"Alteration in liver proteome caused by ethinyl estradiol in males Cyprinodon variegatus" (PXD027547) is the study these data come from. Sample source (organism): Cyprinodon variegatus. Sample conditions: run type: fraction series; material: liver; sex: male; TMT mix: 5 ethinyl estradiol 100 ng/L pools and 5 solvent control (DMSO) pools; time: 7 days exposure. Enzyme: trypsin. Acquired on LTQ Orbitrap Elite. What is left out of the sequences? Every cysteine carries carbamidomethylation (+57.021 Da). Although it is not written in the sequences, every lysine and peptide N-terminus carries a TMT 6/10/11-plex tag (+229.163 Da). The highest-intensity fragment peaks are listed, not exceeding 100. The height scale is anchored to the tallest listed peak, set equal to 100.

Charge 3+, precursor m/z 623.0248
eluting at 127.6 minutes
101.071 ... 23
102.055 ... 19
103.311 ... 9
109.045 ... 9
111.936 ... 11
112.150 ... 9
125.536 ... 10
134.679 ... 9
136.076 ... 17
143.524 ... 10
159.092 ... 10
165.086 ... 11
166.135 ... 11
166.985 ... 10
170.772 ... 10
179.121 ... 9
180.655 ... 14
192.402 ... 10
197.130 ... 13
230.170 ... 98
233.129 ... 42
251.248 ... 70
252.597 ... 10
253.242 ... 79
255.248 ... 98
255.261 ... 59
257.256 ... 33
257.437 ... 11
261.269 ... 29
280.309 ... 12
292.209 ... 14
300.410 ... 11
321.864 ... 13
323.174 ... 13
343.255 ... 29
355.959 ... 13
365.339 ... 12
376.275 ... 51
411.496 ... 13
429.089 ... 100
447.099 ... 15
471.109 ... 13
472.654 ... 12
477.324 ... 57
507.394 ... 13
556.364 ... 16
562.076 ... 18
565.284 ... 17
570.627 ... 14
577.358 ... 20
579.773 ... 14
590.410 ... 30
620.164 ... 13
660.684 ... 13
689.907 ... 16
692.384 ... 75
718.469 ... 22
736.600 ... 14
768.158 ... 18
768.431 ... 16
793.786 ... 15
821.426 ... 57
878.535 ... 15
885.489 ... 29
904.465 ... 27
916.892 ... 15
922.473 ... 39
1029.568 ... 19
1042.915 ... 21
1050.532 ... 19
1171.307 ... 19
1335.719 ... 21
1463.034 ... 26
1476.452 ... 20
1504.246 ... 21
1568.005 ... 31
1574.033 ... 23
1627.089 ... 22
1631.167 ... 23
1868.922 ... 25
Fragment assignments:
376.275: y(1) +K
477.324: y(2) +T
590.410: y(3) +I
718.469: y(4) +Q
343.255: b(1) +L
577.358: b(3) +FS
692.384: b(4) +D
821.426: b(5) +E
922.473: b(6) +T
1050.532: b(7) +Q
904.465: b(6)-H2O
101.071: immonium Q
102.055: immonium E
230.170: whole tag
ID: LFSDETQVQITK
Chance of being right: 0.99
Other possibilities: none close
Formula: C78[13C]8H141N17[15N]2O26
Share of listed intensity explained: 29%
Backbone bonds with an ion: 10 of 11
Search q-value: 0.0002
Source protein: E3 UFM1-protein ligase 1 (A0A3Q2CWR1)
Protein's organism: Cyprinodon variegatus